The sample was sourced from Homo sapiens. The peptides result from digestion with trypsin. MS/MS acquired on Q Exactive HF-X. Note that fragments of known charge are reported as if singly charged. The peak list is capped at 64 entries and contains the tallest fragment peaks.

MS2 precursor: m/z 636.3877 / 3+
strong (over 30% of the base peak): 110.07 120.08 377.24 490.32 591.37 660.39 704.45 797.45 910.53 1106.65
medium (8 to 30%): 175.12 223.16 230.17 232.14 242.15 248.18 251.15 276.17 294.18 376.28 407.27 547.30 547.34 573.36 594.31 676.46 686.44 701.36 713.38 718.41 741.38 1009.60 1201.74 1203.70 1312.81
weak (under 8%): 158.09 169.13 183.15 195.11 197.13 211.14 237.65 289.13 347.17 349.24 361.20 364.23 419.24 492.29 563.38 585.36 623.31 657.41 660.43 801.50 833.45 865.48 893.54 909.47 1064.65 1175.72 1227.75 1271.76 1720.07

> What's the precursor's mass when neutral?
That works out to 1906.141 Da: (m/z − 1.00728) × 3.

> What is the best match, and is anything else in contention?
* [TMT6plex]-FLTLPPVLHLQLMR, very strong, 99%

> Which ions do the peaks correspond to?
704.45 is b(4), 591.37 is b(3), 797.45 is y(6), 1106.65 is y(9), 120.08 is F immonium, 377.24 is b(1), 110.07 is H immonium, 660.39 is y(5), 910.53 is y(7), 490.32 is b(2), 573.36 is b(3)-H2O, 230.17 is cleaved tag, 1203.70 is y(10), 686.44 is b(4)-H2O, 175.12 is y(1), 547.30 is y(4), 251.15 is LH internal, 1009.60 is y(8), 294.18 is PPV internal, 223.16 is LH-CO internal, 676.46 is a(4), 242.15 is LQ internal, 407.27 is LPPV internal, 349.24 is a(1), 197.13 is PV internal, 563.38 is a(3), 169.13 is PV-CO internal, 195.11 is PP internal, 183.15 is LP-CO internal, 492.29 is LHLQ internal, 289.13 is y(2)-NH3, 158.09 is y(1)-NH3, 364.23 is LHL internal, 657.41 is PPVLHL internal, 419.24 is y(3), 211.14 is LP internal, 801.50 is b(5)

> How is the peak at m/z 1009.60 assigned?
The ion y(8) accounts for m/z 1009.60: the last 8 residues (VLHLQLMR), charge 1+.

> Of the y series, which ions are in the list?
y1, y3, y4, y5, y6, y7, y8, y9 and y10.

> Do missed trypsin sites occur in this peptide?
No site was missed.